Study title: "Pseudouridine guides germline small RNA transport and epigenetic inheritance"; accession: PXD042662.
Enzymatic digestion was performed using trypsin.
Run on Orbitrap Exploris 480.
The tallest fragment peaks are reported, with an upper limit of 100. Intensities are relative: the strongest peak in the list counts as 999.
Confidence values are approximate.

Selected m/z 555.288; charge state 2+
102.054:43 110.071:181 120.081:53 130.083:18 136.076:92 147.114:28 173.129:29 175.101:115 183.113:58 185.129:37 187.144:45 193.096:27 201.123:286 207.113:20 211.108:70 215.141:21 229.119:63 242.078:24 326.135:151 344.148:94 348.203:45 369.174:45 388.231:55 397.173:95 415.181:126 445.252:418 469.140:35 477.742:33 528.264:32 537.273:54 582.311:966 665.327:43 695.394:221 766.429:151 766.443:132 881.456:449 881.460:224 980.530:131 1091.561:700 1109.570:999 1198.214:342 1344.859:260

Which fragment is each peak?
388.231  y4
445.252  y5 +G
582.311  y6 +H
695.394  y7 +L
348.203  y7²⁺
766.429  y8 +A
881.460  y9 +D
980.530  y10 +V
229.119  b2 +EV
344.148  b3 +D
415.181  b4 +A
528.264  b5 +L
665.327  b6 +H
211.108  b2-H2O
326.135  b3-H2O
397.173  b4-H2O
102.054  a1
201.123  a2
1109.570  parent
185.129  int. AL
110.071  imm H

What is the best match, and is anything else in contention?
EVDALHGGGVR [near certain]

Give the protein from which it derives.
Phospholipase D alpha 1 (PLDALPHA1, Q38882), residues 16 to 26 (other genes whose proteins hold it: 1).